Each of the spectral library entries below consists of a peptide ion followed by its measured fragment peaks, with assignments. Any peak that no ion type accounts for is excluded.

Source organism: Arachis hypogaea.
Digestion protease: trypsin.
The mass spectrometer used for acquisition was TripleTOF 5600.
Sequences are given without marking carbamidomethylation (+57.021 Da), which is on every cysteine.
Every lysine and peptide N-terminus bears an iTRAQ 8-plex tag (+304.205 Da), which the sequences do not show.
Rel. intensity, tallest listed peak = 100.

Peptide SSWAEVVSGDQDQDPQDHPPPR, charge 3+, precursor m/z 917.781
110.074 16 Imm-H
158.096 9 y1-17
175.118 16 y1
272.173 19 y2
305.214 18 cleaved tag
341.147 12 internal-QDP
369.227 45 y3
392.245 24 b1
449.253 14 y4-17
461.269 11 b2-18
466.282 100 y4
478.203 8 internal-PQDH
479.268 13 b2
603.345 52 y5
637.352 13 a3
665.355 27 b3
718.373 18 y6
736.394 42 b4
846.422 23 y7
865.429 84 b5
943.472 75 y8
946.506 10 b6-18
964.513 27 b6
1063.556 27 b7
1150.611 10 b8
1322.671 10 b10
ID confidence: near certain

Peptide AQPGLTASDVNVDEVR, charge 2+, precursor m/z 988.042
175.120 16 y1
274.184 21 y2
305.216 32 cleaved tag
376.246 44 b1
403.237 42 y3
476.306 21 a2
504.303 84 b2
830.422 14 y7
1145.624 18 b9
1204.598 21 y11
1356.680 18 y13-18
1374.706 16 y13
1471.753 100 y14
ID confidence: near certain

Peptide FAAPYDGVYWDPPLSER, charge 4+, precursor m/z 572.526
136.075 80 Imm-Y
159.091 45 Imm-W
175.116 31 y1
301.168 12 y5(2+)
305.209 20 cleaved tag
391.191 15 y3
424.281 19 a1
433.169 20 internal-PYDG
452.273 100 b1
495.328 11 a2
504.280 14 y4
523.312 90 b2
532.235 11 internal-PYDGV
566.347 20 a3
594.364 48 b3
601.319 73 y5
681.354 10 y6-17
698.384 39 y6
969.486 11 b6
1026.517 20 b7
ID confidence: near certain